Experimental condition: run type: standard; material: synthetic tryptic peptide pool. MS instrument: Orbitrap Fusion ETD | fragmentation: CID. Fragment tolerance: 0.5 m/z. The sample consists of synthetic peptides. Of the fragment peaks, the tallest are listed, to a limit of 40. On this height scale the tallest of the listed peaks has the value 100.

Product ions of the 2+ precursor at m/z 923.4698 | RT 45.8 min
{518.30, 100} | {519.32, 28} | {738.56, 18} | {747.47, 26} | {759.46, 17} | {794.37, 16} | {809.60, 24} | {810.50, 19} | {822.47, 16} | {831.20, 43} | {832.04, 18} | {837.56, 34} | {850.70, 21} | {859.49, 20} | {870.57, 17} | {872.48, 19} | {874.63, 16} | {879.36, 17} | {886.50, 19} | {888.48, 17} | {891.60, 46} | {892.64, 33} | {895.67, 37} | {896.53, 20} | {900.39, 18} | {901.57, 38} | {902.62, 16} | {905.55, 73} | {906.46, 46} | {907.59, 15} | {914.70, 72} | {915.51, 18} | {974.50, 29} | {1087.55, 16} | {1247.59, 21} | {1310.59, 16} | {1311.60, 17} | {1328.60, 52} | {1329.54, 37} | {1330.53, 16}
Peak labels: 518.30 = y(4) | 974.50 = y(9) | 1087.55 = y(10) +L | 809.60 = y(15)++ | 759.46 = b(7) | 872.48 = b(8) +L | 1328.60 = b(13) | 900.39 = y(8)-NH3 | 1310.59 = b(13)-H2O | 1311.60 = b(13)-NH3 | 914.70 = precursor-H2O++ | 519.32 = y(4) M+1 | 1329.54 = b(13) M+1
Proposed sequence: DISISDQLGGQDVPVFR, strong
Mods: none
Calculated mass: 1844.9268 Da
Precursor mass error: -1.0 ppm
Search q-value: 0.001
Neutral mass: 1844.925 Da